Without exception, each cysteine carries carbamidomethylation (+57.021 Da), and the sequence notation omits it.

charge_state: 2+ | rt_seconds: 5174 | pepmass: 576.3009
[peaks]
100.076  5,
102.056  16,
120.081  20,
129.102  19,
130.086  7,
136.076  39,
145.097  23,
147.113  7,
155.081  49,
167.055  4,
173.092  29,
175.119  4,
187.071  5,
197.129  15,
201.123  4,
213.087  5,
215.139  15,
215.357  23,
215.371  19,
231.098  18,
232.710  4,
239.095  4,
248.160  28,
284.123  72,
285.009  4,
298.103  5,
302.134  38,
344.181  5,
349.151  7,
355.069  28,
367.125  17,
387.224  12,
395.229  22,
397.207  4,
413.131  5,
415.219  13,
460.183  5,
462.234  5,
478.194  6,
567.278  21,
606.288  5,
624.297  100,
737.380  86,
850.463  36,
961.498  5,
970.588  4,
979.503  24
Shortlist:
#1 ATEILGGDFTK	50%
#2 ATELLGGDFTK	50%
These differ only by I and L, which have the same mass.
Measured neutral mass: 1150.587 Da
Labelled peaks for the first candidate: 102.056 is Imm-E | 120.081 is Imm-F | 129.102 is y1-18 | 130.086 is y1-17 | 145.097 is a2 | 147.113 is y1 | 155.081 is b2-18 | 173.092 is b2 | 213.087 is int(TE-18) | 231.098 is int(TE) | 248.160 is y2 | 284.123 is b3-18 | 302.134 is b3 | 344.181 is int(TEI) | 387.224 is a4 | 395.229 is y3 | 397.207 is b4-18 | 415.219 is b4 | 567.278 is y5 | 606.288 is y6-18 | 624.297 is y6 | 737.380 is y7 | 850.463 is y8 | 961.498 is y9-18 | 979.503 is y9

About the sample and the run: The sample: organism: microbial mat metagenome (Epsilon- and Gammaproteobacteria); material: filamentous microbial biofilm; setting: shallow-water marine gas vent, about 3 m depth; extract: total protein, Laemmli buffer and urea, in-gel trypsin digest; method: label-free nanoLC-MS/MS, C18, Q Exactive HF, data-dependent acquisition. The proteins underwent trypsin digestion.